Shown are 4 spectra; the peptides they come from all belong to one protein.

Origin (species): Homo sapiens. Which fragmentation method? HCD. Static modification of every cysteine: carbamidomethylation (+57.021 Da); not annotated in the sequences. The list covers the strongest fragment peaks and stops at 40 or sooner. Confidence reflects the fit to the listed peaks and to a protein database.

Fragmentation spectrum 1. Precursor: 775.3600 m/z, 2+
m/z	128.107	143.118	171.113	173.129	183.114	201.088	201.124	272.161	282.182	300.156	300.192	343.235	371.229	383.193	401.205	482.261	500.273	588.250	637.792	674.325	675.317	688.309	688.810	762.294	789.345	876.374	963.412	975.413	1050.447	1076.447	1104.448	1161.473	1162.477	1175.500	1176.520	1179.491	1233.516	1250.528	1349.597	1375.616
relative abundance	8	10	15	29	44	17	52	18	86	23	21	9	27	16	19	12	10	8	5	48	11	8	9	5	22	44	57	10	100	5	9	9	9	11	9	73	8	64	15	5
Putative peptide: VTVAESSSDGRGDNVG
Estimated confidence: 99%
Ion assignments:
143.118 internal-VA-28
171.113 internal-VA
173.129 a2
183.114 b2-18
201.088 internal-AE
201.124 b2
272.161 internal-TVA
282.182 b3-18
300.156 internal-VAE
300.192 b3
343.235 a4
371.229 b4
401.205 internal-TVAE
482.261 b5-18
500.273 b5
688.309 b14^2
688.810 b14^2 13C
789.345 y8
876.374 y9
963.412 y10
1050.447 y11
1161.473 y12-18
1162.477 y12-18 13C
1179.491 y12
1250.528 y13
1349.597 y14
1375.616 b14

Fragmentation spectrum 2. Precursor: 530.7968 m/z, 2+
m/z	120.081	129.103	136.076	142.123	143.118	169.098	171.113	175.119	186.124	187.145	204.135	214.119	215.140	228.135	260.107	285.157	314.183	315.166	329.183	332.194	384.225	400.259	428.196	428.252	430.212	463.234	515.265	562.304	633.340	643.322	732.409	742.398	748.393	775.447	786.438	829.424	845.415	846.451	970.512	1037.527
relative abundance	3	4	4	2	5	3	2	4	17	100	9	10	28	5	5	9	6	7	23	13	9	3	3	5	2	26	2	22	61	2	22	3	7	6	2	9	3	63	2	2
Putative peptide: TLNVAVMQGK
Estimated confidence: 99%
Ion assignments:
129.103 y1-18
143.118 internal-VA-28
171.113 internal-VA
186.124 y2-18
187.145 a2
204.135 y2
214.119 internal-NV
215.140 b2
228.135 internal-LN
260.107 internal-MQ
285.157 internal-NVA
314.183 y3-18
315.166 y3-17
329.183 b3
332.194 y3
384.225 internal-NVAV
400.259 a4
428.252 b4
430.212 internal-AVMQ
463.234 y4
562.304 y5
633.340 y6
732.409 y7
829.424 y8-17
846.451 y8

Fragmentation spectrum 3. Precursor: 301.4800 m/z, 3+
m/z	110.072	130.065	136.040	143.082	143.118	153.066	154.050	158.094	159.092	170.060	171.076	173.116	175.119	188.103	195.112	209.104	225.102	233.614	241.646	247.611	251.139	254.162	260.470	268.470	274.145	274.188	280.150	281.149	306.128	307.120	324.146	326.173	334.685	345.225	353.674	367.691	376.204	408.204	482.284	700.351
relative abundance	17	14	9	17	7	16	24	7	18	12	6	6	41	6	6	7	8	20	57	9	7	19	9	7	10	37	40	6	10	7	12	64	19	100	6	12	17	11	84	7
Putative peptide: SM(ox)WHAVR
Estimated confidence: 90%
Ion assignments:
110.072 imm. H
158.094 y1-17
159.092 imm. W
171.076 b2-64
173.116 y3^2
175.119 y1
209.104 internal-HA
241.646 y4^2
274.188 y2
280.150 parent-64^3
324.146 internal-WH
326.173 y5-17^2
334.685 y5^2
345.225 y3
376.204 y6-64^2
408.204 y6^2
482.284 y4

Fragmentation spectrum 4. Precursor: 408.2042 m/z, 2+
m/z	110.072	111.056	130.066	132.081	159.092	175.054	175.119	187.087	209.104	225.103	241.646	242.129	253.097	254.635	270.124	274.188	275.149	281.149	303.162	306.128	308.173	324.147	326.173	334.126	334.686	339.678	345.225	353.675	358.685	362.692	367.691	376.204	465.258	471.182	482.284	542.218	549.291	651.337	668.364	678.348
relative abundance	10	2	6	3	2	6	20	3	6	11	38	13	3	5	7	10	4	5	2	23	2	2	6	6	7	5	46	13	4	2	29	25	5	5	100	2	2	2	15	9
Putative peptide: M(ox)WHAVR
Estimated confidence: 99%
Ion assignments:
110.072 imm. H
159.092 imm. W
175.119 y1
209.104 internal-HA
241.646 y4^2
270.124 b2-64
274.188 y2
306.128 a2
308.173 internal-HAV
324.147 internal-WH
326.173 y5-17^2
334.126 b2
334.686 y5^2
345.225 y3
376.204 parent-64^2
465.258 y4-17
471.182 b3
482.284 y4
542.218 b4
651.337 y5-17
668.364 y5

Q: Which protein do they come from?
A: Synaptotagmin-12 (SYT12, Q8IV01).

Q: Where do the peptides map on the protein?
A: TLNVAVMQGK (168-177), VTVAESSSDGRGDNVG (370-385), SMWHAVR (413-419), MWHAVR (414-419).

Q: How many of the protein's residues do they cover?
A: Coverage 8% (33/421 residues).